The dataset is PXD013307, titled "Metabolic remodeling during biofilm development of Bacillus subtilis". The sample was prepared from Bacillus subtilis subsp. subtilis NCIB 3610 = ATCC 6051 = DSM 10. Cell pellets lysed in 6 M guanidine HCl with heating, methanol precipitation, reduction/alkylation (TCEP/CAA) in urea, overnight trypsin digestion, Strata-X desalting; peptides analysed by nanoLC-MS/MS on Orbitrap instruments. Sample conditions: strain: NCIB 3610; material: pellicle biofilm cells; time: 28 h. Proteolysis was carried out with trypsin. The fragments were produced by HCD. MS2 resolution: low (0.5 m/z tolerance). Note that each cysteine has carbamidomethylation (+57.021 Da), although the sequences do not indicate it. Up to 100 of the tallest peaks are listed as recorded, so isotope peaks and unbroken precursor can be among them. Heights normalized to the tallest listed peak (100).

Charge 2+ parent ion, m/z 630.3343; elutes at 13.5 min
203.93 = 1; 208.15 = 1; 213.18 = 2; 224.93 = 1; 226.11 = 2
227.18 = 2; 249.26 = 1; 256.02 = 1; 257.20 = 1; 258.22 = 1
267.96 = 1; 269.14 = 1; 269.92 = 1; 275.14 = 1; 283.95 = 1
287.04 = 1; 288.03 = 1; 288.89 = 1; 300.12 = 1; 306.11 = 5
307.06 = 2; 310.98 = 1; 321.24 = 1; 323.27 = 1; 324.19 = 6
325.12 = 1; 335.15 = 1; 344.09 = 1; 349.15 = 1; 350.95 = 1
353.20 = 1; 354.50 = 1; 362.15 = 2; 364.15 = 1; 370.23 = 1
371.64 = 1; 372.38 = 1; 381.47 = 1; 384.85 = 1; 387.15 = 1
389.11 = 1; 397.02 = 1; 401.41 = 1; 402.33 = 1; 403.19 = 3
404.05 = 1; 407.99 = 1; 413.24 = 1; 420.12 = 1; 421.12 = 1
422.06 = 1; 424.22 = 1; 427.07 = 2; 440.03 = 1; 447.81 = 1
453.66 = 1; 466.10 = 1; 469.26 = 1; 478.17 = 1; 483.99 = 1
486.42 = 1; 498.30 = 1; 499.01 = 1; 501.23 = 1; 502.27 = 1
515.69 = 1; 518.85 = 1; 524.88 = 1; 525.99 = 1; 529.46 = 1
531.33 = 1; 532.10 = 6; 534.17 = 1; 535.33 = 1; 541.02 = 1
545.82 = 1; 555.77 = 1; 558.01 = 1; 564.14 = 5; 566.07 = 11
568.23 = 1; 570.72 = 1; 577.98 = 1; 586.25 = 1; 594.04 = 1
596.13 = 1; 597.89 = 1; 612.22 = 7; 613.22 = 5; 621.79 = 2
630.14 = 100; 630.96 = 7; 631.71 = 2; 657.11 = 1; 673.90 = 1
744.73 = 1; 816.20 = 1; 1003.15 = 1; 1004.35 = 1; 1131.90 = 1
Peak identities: [(275.14, "y2 +QK"), (532.10, "y4 +QE"), (1003.15, "y9"), (566.07, "y10^2 +K"), (586.25, "b5"), (387.15, "y3-17"), (568.23, "b5-18"), (1004.35, "y9 iso1")]
Matches:
* KKEEAAAQEQK: fairly confident
PTMs: none; Chemical formula: C52H90N16O20; Monoisotopic mass: 1258.6517 Da; Precursor error: +1.8 ppm; Matched intensity: 10%; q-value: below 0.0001; Protein match: Spore coat protein W (cotW, Q08310); Protein positions: 71-81; Taxon: Bacillus subtilis; Observed mass: 1258.654 Da